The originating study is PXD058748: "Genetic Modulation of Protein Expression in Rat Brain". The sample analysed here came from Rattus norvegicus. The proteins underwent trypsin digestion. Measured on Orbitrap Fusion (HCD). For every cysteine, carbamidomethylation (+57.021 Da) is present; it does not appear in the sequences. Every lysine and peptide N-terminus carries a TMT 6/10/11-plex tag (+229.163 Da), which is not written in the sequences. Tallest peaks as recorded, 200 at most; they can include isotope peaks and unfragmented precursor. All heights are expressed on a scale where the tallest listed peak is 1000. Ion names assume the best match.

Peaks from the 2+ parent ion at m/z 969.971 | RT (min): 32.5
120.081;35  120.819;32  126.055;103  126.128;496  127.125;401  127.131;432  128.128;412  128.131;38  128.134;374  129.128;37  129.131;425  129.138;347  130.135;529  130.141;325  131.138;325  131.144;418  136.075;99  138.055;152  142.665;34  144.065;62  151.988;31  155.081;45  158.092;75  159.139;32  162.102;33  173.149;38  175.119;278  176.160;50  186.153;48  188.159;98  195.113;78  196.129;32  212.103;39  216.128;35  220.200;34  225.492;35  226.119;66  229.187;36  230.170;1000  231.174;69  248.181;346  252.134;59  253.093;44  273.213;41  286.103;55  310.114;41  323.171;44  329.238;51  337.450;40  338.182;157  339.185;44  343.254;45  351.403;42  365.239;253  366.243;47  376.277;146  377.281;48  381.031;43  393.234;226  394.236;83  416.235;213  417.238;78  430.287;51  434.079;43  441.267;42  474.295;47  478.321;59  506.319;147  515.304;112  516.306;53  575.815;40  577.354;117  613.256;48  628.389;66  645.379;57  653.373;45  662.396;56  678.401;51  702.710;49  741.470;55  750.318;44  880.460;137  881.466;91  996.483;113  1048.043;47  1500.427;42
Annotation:
m/z 175.12: y_1
m/z 338.18: y_2
m/z 393.23: b_1
m/z 506.32: b_2
m/z 577.35: b_3
m/z 678.40: b_4
m/z 880.46: b_6
m/z 158.09: y_1-NH3
m/z 365.24: a_1
m/z 478.32: a_2
m/z 136.08: immonium Y
m/z 230.17: whole tag
m/z 126.13: tag reporter
m/z 127.13: tag reporter
m/z 127.13: tag reporter
m/z 128.13: tag reporter
m/z 128.13: tag reporter
m/z 128.13: tag reporter
m/z 129.13: tag reporter
m/z 129.13: tag reporter
m/z 129.14: tag reporter
m/z 130.14: tag reporter
m/z 130.14: tag reporter
m/z 131.14: tag reporter
m/z 131.14: tag reporter
m/z 231.17: whole tag iso1
m/z 339.19: y_2 iso1
m/z 366.24: a_1 iso1
m/z 394.24: b_1 iso1
m/z 881.47: b_6 iso1
ID: YLATSDM[Oxidation]LASSSEYR - 99%
Mods: oxidation on M7
Theoretical neutral mass: 1937.9243 Da
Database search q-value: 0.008
Neutral mass: 1937.927 Da
Order taken from the database: S5-D6, M7-E13